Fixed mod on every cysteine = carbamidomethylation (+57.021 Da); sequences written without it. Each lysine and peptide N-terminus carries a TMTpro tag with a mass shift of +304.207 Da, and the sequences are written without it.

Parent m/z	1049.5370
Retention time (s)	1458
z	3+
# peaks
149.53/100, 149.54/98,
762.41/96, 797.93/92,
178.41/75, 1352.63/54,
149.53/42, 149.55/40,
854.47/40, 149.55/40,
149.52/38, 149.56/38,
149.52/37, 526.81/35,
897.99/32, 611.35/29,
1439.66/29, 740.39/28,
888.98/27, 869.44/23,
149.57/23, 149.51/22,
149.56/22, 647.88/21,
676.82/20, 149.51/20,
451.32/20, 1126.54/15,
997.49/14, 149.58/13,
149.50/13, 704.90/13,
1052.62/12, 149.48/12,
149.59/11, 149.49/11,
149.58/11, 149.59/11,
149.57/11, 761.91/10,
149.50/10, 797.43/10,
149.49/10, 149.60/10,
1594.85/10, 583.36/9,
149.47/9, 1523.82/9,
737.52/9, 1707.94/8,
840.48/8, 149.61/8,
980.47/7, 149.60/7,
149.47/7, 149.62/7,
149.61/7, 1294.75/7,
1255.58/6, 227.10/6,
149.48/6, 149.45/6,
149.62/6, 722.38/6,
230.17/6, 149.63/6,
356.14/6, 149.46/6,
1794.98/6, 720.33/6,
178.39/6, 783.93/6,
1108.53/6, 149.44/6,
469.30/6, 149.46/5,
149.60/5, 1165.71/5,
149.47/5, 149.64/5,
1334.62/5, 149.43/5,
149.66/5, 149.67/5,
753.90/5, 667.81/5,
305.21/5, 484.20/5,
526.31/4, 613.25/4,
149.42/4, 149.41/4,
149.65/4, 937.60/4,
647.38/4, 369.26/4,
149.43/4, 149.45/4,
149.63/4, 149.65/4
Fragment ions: y1 at 451.32 | y2 at 611.35 | y3 at 740.39 | y4 at 869.44 | y5 at 997.49 | y6 at 1126.54 | y7 at 1255.58 | y8 at 1352.63 | y8 2+ at 676.82 | y9 at 1439.66 | y9 2+ at 720.33 | b1 at 737.52 | b1 2+ at 369.26 | b3 at 937.60 | b3 2+ at 469.30 | b4 at 1052.62 | b4 2+ at 526.81 | b5 at 1165.71 | b5 2+ at 583.36 | b6 at 1294.75 | b6 2+ at 647.88 | b7 2+ at 704.90 | b8 at 1523.82 | b8 2+ at 762.41 | b9 at 1594.85 | b9 2+ at 797.93 | b10 at 1707.94 | b10 2+ at 854.47 | b11 at 1794.98 | b11 2+ at 897.99 | y3-H2O at 722.38 | y5-NH3 at 980.47 | y6-H2O at 1108.53 | y8-H2O at 1334.62 | y8-H2O 2+ at 667.81 | b8-NH3 2+ at 753.90 | b11-H2O 2+ at 888.98 | internal-PE at 227.10 | internal-PEE at 356.14 | internal-PEEQ at 484.20 | internal-PEEQE at 613.25 | whole tag at 305.21
What it could be:
1. KAEDIENDALSPEEQEECK, confident
Molecular formula: C114[13C]21H219N27[15N]6O49S | Share of listed intensity explained: 45% | Bonds covered: 17 of 18 | Protein match: E3 SUMO-protein ligase RanBP2 (RANBP2, P49792) | Species: Homo sapiens | Measured neutral mass: 3145.589 Da | Order not shown by the fragments: A2-E3

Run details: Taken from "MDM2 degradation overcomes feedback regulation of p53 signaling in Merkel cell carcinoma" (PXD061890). Source organism: Homo sapiens. Proteolysis was carried out with trypsin. Fragmentation was carried out by HCD, with Orbitrap Fusion Lumos as the instrument.